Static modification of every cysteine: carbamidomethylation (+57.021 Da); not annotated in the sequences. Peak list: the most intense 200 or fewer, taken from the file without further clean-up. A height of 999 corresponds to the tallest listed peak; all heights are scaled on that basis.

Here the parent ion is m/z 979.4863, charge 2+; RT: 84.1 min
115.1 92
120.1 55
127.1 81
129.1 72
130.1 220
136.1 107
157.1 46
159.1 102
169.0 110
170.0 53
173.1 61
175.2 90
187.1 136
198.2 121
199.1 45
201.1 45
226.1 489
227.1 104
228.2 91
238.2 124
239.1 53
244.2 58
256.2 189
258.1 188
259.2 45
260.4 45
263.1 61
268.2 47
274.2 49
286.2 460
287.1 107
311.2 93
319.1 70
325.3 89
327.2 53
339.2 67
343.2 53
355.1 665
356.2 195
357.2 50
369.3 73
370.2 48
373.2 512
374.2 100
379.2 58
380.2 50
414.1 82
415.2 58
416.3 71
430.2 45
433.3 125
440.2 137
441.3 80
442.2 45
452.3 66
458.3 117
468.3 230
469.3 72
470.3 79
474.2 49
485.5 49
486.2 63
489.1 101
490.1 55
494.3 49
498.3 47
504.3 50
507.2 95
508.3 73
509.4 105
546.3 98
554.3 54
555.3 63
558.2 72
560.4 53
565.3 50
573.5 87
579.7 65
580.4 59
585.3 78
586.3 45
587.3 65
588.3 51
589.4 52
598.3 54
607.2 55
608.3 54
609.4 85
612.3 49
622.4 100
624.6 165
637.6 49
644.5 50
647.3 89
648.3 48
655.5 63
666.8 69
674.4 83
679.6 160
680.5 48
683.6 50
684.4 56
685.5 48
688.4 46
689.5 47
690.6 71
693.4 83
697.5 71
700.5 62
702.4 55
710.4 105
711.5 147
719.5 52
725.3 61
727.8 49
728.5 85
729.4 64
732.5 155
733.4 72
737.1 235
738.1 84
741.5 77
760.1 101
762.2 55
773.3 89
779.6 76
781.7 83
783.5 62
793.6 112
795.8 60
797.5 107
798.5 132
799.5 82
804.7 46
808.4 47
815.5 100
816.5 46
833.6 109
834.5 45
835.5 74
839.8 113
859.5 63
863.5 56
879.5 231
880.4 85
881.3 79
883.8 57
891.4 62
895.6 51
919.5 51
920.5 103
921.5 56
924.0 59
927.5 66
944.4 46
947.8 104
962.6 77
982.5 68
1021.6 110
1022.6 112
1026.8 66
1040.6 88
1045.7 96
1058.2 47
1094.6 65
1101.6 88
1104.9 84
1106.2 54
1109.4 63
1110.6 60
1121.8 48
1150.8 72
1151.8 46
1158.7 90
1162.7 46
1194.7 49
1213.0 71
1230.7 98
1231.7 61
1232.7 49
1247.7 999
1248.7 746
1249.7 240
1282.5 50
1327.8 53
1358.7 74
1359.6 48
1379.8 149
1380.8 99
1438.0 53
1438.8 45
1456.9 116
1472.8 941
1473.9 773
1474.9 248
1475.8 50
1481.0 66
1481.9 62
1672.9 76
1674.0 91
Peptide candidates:
1. VWSLPQPETSTWLNGDK [99%]
Modifications: none | Calculated mass: 1956.9581 Da | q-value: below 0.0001 | Organism: Toxoplasma gondii | Measured neutral mass: 1956.958 Da | Order not shown by the fragments: V1-W2, P5-Q6, P7-E8, N14-K17
Labelled peaks: 1247.7 is y11 | 1472.8 is y13 | 1473.9 is y13 iso1 | 1248.7 is y11 iso1 | 355.1 is b3-H2O | 373.2 is b3 | 286.2 is b2 | 737.1 is y13²⁺ | 468.3 is b4-H2O | 356.2 is b3-H2O iso1 | 624.6 is y11²⁺ | 732.5 is y6 | 711.5 is b6 | 433.3 is y4 | 458.3 is a4 | 793.6 is y14²⁺ | 1021.6 is y9 | 833.6 is y7 | 920.5 is y8 | 159.1 is immonium W | 815.5 is y7-H2O | 374.2 is b3 iso1 | 1230.7 is y11-NH3 | 546.3 is y5 | 1674.0 is y15 iso1 | 1672.9 is y15 | 1358.7 is y12-NH3 | 469.3 is b4-H2O iso1 | 733.4 is y6 iso1 | 416.3 is y4-NH3 | 1231.7 is y11-NH3 iso1 | 921.5 is y8 iso1 | 919.5 is b8-H2O | 565.3 is b5-H2O | 683.6 is a6 | 1359.6 is y12-NH3 iso1 | 268.2 is b2-H2O | 834.5 is y7 iso1

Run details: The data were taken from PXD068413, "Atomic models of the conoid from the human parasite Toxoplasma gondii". Species: Toxoplasma gondii. Cleaved with trypsin. The data come from Orbitrap Eclipse. The fragment scans are low resolution (about ±0.5 m/z).